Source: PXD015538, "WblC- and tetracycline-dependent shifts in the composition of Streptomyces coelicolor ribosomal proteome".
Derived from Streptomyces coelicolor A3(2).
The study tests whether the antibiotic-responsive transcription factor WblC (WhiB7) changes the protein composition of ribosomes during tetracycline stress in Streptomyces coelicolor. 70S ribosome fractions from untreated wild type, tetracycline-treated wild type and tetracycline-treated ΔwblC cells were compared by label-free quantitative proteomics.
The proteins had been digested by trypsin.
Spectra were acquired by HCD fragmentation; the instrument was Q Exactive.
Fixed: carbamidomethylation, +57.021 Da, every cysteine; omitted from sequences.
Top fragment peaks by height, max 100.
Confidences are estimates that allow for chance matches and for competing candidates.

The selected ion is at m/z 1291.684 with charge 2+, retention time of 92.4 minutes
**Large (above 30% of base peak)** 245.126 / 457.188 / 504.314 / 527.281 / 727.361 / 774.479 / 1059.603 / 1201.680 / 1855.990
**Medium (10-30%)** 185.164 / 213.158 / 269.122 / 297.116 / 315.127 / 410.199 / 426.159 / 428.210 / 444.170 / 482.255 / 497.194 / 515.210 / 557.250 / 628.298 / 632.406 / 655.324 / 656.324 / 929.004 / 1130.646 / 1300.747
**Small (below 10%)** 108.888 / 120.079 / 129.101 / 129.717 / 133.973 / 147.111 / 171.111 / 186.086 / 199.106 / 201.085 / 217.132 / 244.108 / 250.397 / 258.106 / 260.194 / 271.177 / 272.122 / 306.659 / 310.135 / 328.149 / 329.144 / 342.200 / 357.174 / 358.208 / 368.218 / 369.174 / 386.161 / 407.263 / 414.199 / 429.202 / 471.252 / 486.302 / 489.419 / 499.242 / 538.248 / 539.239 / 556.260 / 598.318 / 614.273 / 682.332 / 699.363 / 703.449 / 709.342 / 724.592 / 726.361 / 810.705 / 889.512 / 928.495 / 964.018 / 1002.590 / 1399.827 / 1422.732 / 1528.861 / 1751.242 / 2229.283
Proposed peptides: {"LVEGGAEAPTEEVVAAGLDAAKPFIK": "secure, 99%"}
Formula: C116H188N28O38
Protein: Polyribonucleotide nucleotidyltransferase (pnp, Q8CJQ6)
Species: Streptomyces coelicolor
Order not shown by the fragments: L1-V2, G4-A6, P9-E11
Fragment matches:
* 504.314 = y4
* 1855.990 = y18
* 1201.680 = y12
* 1059.603 = y10
* 457.188 = int. PTEE
* 774.479 = y7
* 245.126 = int. PF
* 527.281 = b6
* 727.361 = b8
* 1300.747 = y13
* 315.127 = int. EGGA
* 185.164 = a2
* 1130.646 = y11
* 656.324 = b7
* 632.406 = y5
* 213.158 = b2
* 655.324 = int. PTEEVV
* 260.194 = y2
* 328.149 = int. PTE
* 358.208 = int. PFI
* 199.106 = int. PT
* 258.106 = int. GAE
* 556.260 = int. PTEEV
* 964.018 = y19^2
* 1399.827 = y14
* 889.512 = y8
* 342.200 = b3
* 1002.590 = y9
* 1528.861 = y15
* 186.086 = int. GGA
* 171.111 = int. VA
* 201.085 = int. AE
* 703.449 = y6
* 928.495 = y18^2
* 699.363 = a8
* 369.174 = int. AEAP
* 486.302 = y4-18
* 357.174 = int. AGLD
* 709.342 = b8-18
* 217.132 = int. PF-28
* 407.263 = y3
* 272.122 = int. AEA
* 310.135 = int. PTE-18
* 129.101 = y1-18
* 271.177 = int. AAK
* 147.111 = y1
* 329.144 = int. GAEA
* 120.079 = immonium F